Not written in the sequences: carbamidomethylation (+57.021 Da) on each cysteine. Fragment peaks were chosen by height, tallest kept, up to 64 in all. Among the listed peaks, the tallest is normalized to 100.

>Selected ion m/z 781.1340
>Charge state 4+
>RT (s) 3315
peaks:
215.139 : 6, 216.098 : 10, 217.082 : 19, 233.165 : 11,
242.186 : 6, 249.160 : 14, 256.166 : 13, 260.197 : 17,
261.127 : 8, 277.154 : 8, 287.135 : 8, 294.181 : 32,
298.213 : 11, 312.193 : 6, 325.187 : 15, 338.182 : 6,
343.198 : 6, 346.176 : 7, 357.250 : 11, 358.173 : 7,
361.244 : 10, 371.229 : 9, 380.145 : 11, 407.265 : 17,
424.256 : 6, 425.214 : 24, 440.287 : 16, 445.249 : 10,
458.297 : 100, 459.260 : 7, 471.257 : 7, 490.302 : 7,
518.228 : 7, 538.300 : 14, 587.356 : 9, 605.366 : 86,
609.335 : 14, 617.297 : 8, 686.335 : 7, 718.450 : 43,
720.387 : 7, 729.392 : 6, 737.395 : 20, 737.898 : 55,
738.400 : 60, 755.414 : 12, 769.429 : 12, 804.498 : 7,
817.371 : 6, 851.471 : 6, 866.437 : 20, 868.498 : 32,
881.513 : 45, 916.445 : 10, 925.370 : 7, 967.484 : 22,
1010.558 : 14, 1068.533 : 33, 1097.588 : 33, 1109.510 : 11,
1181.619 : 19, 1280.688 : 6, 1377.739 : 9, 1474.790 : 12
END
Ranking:
1. AIASGASECYVADLKEEMVSEYIFPTLK	fairly confident, 90%
Modified residues: only the fixed ones | Molecular formula: C139H217N31O46S2 | Calculated mass: 3120.5035 Da | Bonds covered: 11 of 27 | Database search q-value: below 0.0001 | Protein match: Argininosuccinate synthase (argG, B6EMN8) | Residues the ladder does not order: A1-A3, G5-A6, S7-V19, L27-K28
Peak annotations: 215.139 internal TL; 216.098 internal ASG; 217.082 internal SE; 242.186 y2-H2O+; 249.160 internal YI-CO; 256.166 b3+; 260.197 y2+; 277.154 internal YI; 287.135 internal ASGA; 294.181 y5-H2O++; 312.193 internal PTL; 325.187 b4-H2O+; 343.198 b4+; 346.176 internal FPT; 361.244 y3+; 371.229 internal LKE; 380.145 internal SEY; 440.287 y4-H2O+; 458.297 y4+; 459.260 internal IFPT; 471.257 b6+; 518.228 internal KEEM; 587.356 y5-H2O+; 605.366 y5+; 718.450 y6+; 881.513 y7+; 1010.558 y8+; 1097.588 y9+

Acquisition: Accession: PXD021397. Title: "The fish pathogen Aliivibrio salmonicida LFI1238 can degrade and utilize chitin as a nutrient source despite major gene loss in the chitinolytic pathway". The sample material stems from Aliivibrio salmonicida LFI1238. Experimental condition: strain: LFI1238; medium: minimal medium with 1% beta-chitin as sole carbon source; time: mid-exponential phase. Proteins were digested with trypsin. MS/MS on Q Exactive, fragmentation by HCD.